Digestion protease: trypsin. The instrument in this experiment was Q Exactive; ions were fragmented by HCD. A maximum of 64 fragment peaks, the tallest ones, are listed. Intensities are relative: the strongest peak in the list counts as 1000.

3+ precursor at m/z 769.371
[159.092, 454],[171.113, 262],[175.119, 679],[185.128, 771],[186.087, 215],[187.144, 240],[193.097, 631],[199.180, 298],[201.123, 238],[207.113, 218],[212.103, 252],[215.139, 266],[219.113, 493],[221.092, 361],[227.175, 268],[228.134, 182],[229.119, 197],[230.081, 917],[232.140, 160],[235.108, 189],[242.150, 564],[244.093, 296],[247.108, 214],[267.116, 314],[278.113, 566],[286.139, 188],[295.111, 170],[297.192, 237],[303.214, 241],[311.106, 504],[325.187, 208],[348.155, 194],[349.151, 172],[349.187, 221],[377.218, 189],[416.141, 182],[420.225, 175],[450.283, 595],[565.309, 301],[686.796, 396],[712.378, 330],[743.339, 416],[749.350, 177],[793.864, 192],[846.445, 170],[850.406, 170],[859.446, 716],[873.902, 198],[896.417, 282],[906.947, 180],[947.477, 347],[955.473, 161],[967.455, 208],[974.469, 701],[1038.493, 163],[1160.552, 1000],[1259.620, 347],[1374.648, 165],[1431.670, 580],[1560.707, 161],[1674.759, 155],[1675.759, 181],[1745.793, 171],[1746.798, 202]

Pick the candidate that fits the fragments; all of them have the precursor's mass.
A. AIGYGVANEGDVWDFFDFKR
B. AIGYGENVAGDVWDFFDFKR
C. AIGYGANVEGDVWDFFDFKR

Which one? A, AIGYGVANEGDVWDFFDFKR.

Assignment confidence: 0.99
Peaks accounted for: y1 (175.119) | y2 (303.214) | y3 (450.283) | y4 (565.309) | y5 (712.378) | y6 (859.446) | y7 (974.469) | y8 (1160.552) | y9 (1259.620) | y10 (1374.648) | y11 (1431.670) | y12 (1560.707) | y13 (1674.759) | y14 (1745.793) | b2 (185.128) | b3 (242.150) | internal-GVA (228.134) | internal-GYG (278.113) | internal-NEGD (416.141) | immonium W (159.092) | y13 isotope (1675.759) | y14 isotope (1746.798)